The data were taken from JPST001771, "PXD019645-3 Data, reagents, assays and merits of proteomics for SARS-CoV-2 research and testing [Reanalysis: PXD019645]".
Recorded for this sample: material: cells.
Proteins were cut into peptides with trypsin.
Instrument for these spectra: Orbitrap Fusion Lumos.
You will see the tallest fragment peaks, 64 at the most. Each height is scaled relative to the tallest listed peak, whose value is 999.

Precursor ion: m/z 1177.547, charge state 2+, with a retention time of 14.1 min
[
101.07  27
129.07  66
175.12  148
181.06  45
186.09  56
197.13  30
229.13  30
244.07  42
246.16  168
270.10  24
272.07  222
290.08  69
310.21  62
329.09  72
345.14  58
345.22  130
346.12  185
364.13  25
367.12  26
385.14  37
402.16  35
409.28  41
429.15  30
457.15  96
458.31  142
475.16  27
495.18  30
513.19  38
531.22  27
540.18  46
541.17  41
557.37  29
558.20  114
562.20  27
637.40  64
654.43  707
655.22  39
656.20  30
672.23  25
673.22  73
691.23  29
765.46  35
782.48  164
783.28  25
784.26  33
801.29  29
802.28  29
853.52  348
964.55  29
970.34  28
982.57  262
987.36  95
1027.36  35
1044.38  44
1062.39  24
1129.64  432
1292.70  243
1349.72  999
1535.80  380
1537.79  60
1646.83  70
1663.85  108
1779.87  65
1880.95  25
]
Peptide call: EC(+57.02)GQTDQWGYFEAQPVLVAR
Assignment confidence: 0.99
Other possibilities: nothing close
Bonds covered: 16 of 19
Neutral mass: 2353.079 Da
Order not shown by the fragments: E1-C2, G3-Q4, T5-D6
Annotation: Q immonium at 101.07 | y(1) at 175.12 | GQ internal at 186.09 | PV internal at 197.13 | y(2)-NH3 at 229.13 | y(2) at 246.16 | b(2)-H2O at 272.07 | b(2) at 290.08 | PVL internal at 310.21 | b(3)-H2O at 329.09 | QTD internal at 345.14 | y(3) at 345.22 | C(+57.02)GQ internal at 346.12 | GQTD internal at 402.16 | PVLV internal at 409.28 | b(4)-H2O at 457.15 | y(4) at 458.31 | b(4) at 475.16 | TDQW internal at 531.22 | y(5) at 557.37 | b(5)-H2O at 558.20 | y(6)-NH3 at 637.40 | y(6) at 654.43 | b(6)-H2O at 673.22 | b(6) at 691.23 | y(7)-NH3 at 765.46 | y(7) at 782.48 | y(8) at 853.52 | y(9)-H2O at 964.55 | y(9) at 982.57 | b(8)-H2O at 987.36 | b(9)-H2O at 1044.38 | b(9) at 1062.39 | y(10) at 1129.64 | y(11) at 1292.70 | y(12) at 1349.72 | y(13) at 1535.80 | y(14)-NH3 at 1646.83 | y(14) at 1663.85